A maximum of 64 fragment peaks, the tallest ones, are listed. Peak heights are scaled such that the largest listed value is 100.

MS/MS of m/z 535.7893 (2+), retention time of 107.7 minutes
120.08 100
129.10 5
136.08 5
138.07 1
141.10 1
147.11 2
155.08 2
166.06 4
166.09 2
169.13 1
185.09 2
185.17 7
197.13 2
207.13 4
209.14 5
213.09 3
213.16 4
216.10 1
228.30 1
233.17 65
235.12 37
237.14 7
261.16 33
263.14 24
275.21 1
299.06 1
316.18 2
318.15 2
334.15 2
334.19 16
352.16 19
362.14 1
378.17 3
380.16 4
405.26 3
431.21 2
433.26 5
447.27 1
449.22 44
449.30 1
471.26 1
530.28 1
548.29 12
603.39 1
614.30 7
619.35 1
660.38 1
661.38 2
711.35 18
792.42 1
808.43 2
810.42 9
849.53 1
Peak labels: y1 at 166.09, y2 at 263.14, y3 at 378.17, y5 at 614.30, y6 at 711.35, y7 at 810.42, b2 at 261.16, b7 at 808.43, y7-H2O at 792.42, a2 at 233.17, internal-VP-CO at 169.13, internal-DP-CO at 185.09, internal-LV-CO at 185.17, internal-VP at 197.13, internal-PH-CO at 207.13, internal-HV-CO at 209.14, internal-DP at 213.09, internal-LV at 213.16, internal-PH at 235.12, internal-HV at 237.14, internal-VPH at 334.19, internal-HVD at 352.16, internal-VPHV at 433.26, internal-LVPH at 447.27, internal-PHVD at 449.22, imm. F at 120.08
Leading candidate: FLVPHVDPF (high)
Modified residues: none
Molecular formula: C54H75N11O12
Theoretical neutral mass: 1069.5597 Da
Error: +4.1 ppm
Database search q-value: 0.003
Neutral mass: 1069.564 Da

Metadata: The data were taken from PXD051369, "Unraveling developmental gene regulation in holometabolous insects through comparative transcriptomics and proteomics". The sample was prepared from Bombyx mori. Conditions of this sample: material: whole animal; time: egg, freshly laid (white); stage: egg. Protease for the digest: trypsin. The peptide ions were fragmented by HCD; the mass spectrometer was Orbitrap Exploris 480.